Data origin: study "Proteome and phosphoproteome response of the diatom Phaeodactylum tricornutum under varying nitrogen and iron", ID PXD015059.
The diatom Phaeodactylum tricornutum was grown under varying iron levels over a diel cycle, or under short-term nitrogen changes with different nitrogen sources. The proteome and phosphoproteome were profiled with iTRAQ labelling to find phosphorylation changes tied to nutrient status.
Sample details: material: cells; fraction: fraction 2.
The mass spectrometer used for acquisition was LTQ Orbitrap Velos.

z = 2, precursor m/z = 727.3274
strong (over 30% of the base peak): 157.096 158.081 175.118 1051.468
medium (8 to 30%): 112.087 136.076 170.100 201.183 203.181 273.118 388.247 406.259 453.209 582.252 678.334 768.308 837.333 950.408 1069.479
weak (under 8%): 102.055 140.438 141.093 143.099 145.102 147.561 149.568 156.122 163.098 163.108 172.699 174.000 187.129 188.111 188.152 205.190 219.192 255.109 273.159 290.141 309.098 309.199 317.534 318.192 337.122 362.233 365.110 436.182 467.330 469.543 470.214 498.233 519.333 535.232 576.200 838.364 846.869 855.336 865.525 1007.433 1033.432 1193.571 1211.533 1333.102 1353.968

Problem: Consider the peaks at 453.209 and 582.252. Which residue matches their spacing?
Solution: A gap of 129.043 fits glutamate (E), residue mass 129.043.

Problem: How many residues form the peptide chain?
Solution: Its length is 9 residues.

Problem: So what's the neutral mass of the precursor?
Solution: Taking the proton mass 1.00728 off the m/z and then multiplying by 2 gives 1452.640 Da.

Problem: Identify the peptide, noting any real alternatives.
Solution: (itraq8)-TLS(ph)GEEYDR, almost certain, 99%

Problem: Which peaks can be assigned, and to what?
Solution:
102.06  E immonium
112.09  R-NH3 immonium
136.08  Y immonium
175.12  y1
273.12  y2-NH3
290.14  y2
406.26  b1
436.18  y3-NH3
453.21  y3
519.33  b2
582.25  y4
678.33  prec-H3PO4²⁺
768.31  y6
837.33  y7-H3PO4
950.41  y8-H3PO4

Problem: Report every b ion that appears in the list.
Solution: b1 and b2.

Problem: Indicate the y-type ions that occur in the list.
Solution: y1, y2, y3, y4 and y6.